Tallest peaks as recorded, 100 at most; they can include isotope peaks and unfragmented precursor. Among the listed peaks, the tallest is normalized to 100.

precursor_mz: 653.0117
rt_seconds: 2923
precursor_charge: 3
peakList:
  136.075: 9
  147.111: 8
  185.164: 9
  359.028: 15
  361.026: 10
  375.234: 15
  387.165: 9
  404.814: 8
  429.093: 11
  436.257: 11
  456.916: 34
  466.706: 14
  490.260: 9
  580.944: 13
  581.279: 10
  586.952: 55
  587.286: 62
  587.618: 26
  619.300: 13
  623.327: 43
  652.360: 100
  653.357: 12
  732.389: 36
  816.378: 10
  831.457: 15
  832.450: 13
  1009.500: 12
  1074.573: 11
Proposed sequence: HPFLQPYGSVVLDQTQK (90%)
Molecular formula: C90H137N23O26; Calculated mass: 1956.0105 Da; Explained intensity: 25%; Bond coverage: 6 of 16; Taxon: Saccharomyces cerevisiae; Observed mass: 1956.013 Da; Order not fixed by the main ion series: H1-Q5, P6-Y7, G8-V10, D13-Q16
Peak annotations: y1 = 147.11 | y5 = 619.30 | y6 = 732.39 | y7 = 831.46 | y10 = 1074.57 | b5 = 623.33 | b9-H2O = 1009.50 | Y immonium = 136.08

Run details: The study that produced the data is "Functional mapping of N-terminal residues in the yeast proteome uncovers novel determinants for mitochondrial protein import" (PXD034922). Species of origin: Saccharomyces cerevisiae. Recorded for this sample: strain: BY4741; material: cells; genotype: ARD1-protein A tagged; treatment: bait Ard1p (NatA); extract: IgG affinity purification of translating ribosomes (sel-TRAP). The protein sample was treated with trypsin for digestion. Note that the data were acquired on Q Exactive with HCD fragmentation.